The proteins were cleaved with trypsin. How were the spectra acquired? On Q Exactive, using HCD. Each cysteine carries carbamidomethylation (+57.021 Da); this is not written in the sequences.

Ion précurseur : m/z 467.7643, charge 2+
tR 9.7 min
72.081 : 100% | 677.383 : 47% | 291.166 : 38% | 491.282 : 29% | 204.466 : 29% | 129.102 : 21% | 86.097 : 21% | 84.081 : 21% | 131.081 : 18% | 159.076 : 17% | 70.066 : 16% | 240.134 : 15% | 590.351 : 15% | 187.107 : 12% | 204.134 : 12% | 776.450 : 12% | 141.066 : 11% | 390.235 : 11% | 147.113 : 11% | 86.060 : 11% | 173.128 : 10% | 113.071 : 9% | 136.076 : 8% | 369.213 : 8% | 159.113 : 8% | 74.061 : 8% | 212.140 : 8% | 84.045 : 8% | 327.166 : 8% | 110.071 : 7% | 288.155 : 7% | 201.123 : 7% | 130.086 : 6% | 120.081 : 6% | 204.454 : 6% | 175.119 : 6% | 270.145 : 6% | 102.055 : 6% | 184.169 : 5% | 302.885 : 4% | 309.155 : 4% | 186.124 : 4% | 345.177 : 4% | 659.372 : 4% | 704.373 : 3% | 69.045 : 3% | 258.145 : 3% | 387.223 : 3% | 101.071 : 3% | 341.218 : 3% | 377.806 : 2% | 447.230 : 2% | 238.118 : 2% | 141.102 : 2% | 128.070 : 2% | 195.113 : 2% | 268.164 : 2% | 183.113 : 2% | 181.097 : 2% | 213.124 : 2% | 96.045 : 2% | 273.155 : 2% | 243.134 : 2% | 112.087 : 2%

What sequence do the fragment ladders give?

The precursor at m/z 467.7643, charge 2+, has a neutral mass of 933.514 Da.

y series | from C-terminus | start H2O + H+ (19.018):
y1 147.113: +128.095 = K
y2 204.134: +57.021 = G
y3 291.166: +87.032 = S
y4 390.235: +99.069 = V
y5 491.282: +101.047 = T
y6 590.351: +99.069 = V
y7 677.383: +87.032 = S
y8 776.450: +99.067 = V
The last y ion falls 158.07 short of MH+, which corresponds to a gap that fits A + S, or G + T (order open)

Stepping through the b ions from the N-terminus, beginning from a proton (1.007):
b2 159.076: +158.069 = a gap that fits A + S, or G + T (order open)
b3 258.145: +99.069 = V
b4 345.177: +87.032 = S

These singly charged ions give only part of the sequence: [158.069 Da]VSVTVSGK.

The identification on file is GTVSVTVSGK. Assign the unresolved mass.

158.069: GT, 158.069 by calculation
Total: 933.513 Da calculated, 933.514 Da from the precursor.

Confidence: high, 99%
Assigned peaks: 147.113 is y1 | 204.134 is y2 | 291.166 is y3 | 390.235 is y4 | 491.282 is y5 | 590.351 is y6 | 677.383 is y7 | 776.450 is y8 | 159.076 is b2 | 258.145 is b3 | 345.177 is b4 | 129.102 is y1-H2O | 130.086 is y1-NH3 | 186.124 is y2-H2O | 187.107 is y2-NH3 | 273.155 is y3-H2O | 659.372 is y7-H2O | 141.066 is b2-H2O | 240.134 is b3-H2O | 327.166 is b4-H2O | 131.081 is a2 | 173.128 is int(TV-CO) | 183.113 is int(TV-H2O) | 201.123 is int(TV) | 270.145 is int(TVS-H2O) | 288.155 is int(TVS) | 387.223 is int(TVSV) | 72.081 is immonium V | 74.061 is immonium T | 84.081 is immonium K-NH3